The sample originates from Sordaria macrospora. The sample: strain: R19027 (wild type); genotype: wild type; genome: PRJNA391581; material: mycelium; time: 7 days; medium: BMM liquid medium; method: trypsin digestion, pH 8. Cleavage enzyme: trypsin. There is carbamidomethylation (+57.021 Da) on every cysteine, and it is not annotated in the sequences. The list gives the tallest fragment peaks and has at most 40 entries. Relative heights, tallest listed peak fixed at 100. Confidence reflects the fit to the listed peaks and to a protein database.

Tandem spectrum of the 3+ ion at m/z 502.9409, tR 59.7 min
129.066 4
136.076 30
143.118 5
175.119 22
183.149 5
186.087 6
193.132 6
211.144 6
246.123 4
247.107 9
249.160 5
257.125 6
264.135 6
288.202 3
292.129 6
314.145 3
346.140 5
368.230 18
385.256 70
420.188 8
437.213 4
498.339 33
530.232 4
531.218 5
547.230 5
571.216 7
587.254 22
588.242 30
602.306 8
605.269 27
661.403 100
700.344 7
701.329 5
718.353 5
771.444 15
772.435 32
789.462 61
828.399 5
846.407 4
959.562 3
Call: QYAGQGLQYLPLR (confidence 99%)
Modifications: none | Elemental formula: C69H107N19O19 | Bonds covered: 10 of 12 | Taxon: Sordaria macrospora | Measured neutral mass: 1505.801 Da | Stretches of unproven order: Q1-Y2, A3-G4
Peak annotations: y5 at 661.403; y3 at 385.256; y6 at 789.462; y4 at 498.339; y6-NH3 at 772.435; b6-NH3 at 588.242; immonium Y at 136.076; b6 at 605.269; y1 at 175.119; b6-H2O at 587.254; y3-NH3 at 368.230; b4 at 420.188; b7-H2O at 700.344; internal GQ at 186.087; y3++ at 193.132; b2 at 292.129; internal AGQ at 257.125; internal LP at 211.144; a2 at 264.135; b8-H2O at 828.399; b7 at 718.353; b7-NH3 at 701.329; b3-NH3 at 346.140; b5-NH3 at 531.218; internal LP-CO at 183.149; internal AG at 129.066; b8 at 846.407; b5-H2O at 530.232; y8 at 959.562; internal AGQG at 314.145; y2 at 288.202